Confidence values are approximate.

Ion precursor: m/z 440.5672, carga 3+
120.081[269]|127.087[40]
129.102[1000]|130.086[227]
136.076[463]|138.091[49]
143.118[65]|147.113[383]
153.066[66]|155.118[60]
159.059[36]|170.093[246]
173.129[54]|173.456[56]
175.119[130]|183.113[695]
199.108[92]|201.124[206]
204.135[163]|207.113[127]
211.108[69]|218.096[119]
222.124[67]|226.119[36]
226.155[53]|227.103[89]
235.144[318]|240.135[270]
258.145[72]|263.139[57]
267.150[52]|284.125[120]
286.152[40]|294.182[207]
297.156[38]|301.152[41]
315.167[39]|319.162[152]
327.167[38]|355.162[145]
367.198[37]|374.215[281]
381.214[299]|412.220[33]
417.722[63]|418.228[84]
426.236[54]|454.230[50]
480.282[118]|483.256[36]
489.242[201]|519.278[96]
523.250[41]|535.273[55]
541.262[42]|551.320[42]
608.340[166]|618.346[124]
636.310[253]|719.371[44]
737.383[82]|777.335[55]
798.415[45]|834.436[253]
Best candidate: EVEKPEGAVSFK (0.99)
Intensity explained: 47%; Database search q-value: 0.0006; Protein match: CinA-like protein (FN1929, Q8RHR9); Protein positions: 116-127; Protein's organism: Fusobacterium nucleatum; Observed mass: 1318.680 Da
Assignments: 129.102: y1-H2O; 147.113: y1; 381.214: y3; 240.135: internal AVS-H2O; 120.081: Imm-F; 834.436: y8; 130.086: y1-NH3; 294.182: y2; 201.124: a2; 608.340: y6; 355.162: internal PEGA; 284.125: internal PEG; 480.282: y4; 737.383: y7; 258.145: internal AVS; 211.108: b2-H2O; 417.722: y8²⁺; 454.230: internal PEGAV; 719.371: y7-H2O; 541.262: internal PEGAVS; 551.320: y5; 315.167: internal GAVS; 412.220: internal KPEG

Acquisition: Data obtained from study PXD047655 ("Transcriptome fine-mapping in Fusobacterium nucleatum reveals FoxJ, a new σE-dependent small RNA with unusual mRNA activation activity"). Sample from Fusobacterium nucleatum subsp. nucleatum ATCC 23726. Sample details: strain: ATCC 23726; material: cells; genome: NZ_CP028109.1. Digest: trypsin. Acquisition details: instrument Orbitrap Fusion, fragmentation HCD.